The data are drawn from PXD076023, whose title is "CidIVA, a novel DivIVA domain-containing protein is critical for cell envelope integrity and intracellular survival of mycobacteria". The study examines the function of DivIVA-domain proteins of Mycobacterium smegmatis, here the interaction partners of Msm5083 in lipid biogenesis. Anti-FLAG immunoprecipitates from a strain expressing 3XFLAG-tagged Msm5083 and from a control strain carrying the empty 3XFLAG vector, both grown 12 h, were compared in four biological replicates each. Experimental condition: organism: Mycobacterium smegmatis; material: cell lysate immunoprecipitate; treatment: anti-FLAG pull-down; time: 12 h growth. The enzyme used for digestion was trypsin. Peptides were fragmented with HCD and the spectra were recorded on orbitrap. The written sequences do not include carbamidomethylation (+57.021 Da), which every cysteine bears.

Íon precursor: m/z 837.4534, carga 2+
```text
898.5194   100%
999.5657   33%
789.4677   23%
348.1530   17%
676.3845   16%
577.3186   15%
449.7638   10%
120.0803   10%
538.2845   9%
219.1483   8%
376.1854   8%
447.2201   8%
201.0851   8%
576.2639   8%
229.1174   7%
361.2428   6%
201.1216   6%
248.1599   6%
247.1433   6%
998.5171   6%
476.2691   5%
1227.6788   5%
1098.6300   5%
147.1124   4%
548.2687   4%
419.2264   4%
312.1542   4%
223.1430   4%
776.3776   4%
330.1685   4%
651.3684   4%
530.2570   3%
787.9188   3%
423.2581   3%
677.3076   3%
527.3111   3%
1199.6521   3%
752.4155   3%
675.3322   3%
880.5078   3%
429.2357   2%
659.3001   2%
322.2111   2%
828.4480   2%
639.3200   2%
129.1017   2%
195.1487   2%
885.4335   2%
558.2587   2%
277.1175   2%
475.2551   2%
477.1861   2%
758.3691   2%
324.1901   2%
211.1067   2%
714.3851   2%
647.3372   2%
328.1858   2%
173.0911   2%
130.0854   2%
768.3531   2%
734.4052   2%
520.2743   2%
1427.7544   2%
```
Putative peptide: [Formyl]-ATTQAGDILVVSELTK, 35%
Neutral mass: 1672.892 Da
Annotation: {"129.1017": "y1-H2O", "130.0854": "y1-NH3", "147.1124": "y1", "173.0911": "a2", "201.0851": "b2", "248.1599": "y2", "361.2428": "y3", "577.3186": "y5", "676.3845": "y6", "768.3531": "b8-H2O", "828.4480": "precursor-H2O(2+)", "998.5171": "b10", "1098.6300": "y10-H2O", "1227.6788": "y12-NH3"}